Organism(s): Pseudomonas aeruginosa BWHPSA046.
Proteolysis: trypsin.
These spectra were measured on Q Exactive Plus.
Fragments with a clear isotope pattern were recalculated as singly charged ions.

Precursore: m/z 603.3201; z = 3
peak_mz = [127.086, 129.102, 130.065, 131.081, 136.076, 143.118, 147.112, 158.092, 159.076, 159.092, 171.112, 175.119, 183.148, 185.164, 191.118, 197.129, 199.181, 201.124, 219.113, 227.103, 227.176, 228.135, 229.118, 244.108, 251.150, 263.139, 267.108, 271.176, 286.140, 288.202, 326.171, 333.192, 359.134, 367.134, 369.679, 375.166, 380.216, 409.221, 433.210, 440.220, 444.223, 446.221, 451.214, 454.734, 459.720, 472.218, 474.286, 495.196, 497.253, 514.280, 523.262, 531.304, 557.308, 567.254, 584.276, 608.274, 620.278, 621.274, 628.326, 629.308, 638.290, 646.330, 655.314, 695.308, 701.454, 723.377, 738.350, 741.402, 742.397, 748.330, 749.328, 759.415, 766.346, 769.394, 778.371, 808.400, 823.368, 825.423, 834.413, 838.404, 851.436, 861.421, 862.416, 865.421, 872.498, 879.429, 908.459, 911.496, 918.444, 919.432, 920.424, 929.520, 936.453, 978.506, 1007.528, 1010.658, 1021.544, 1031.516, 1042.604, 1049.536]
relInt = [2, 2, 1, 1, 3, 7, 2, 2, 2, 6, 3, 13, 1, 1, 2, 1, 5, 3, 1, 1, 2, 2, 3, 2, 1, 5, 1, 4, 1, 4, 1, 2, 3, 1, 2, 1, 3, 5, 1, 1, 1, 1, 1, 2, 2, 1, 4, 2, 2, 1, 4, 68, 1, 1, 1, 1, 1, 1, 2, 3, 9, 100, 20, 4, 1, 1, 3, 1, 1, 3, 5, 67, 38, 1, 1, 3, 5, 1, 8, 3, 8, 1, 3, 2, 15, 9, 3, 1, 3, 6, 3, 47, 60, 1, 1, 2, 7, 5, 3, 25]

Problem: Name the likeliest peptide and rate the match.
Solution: ASLHNDQLGLIDGWLR [99%]

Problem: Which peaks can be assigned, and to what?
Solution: 175.12 y1, 288.20 y2, 474.29 y3, 531.30 y4, 646.33 y5, 759.42 y6, 872.50 y7, 929.52 y8, 1042.60 y9, 159.08 b2, 409.22 b4, 523.26 b5, 638.29 b6, 766.35 b7, 879.43 b8, 440.22 b8^2, 936.45 b9, 1049.54 b10, 158.09 y1-17, 271.18 y2-17, 514.28 y4-17, 628.33 y5-18, 629.31 y5-17, 741.40 y6-18, 620.28 b6-18, 748.33 b7-18, 749.33 b7-17, 375.17 b7-17^2, 861.42 b8-18, 918.44 b9-18, 919.43 b9-17, 459.72 b9-18^2, 131.08 a2, 738.35 a7, 851.44 a8, 908.46 a9, 1021.54 a10, 143.12 LG-28 internal, 171.11 LG internal, 199.18 LI-28 internal, 201.12 SL internal, 227.18 LI internal, 229.12 ID internal, 244.11 GW internal, 251.15 LH internal, 286.14 IDG internal, 359.13 DGW internal, 367.13 HND internal, 472.22 IDGW internal, 495.20 HNDQ internal, 159.09 immonium W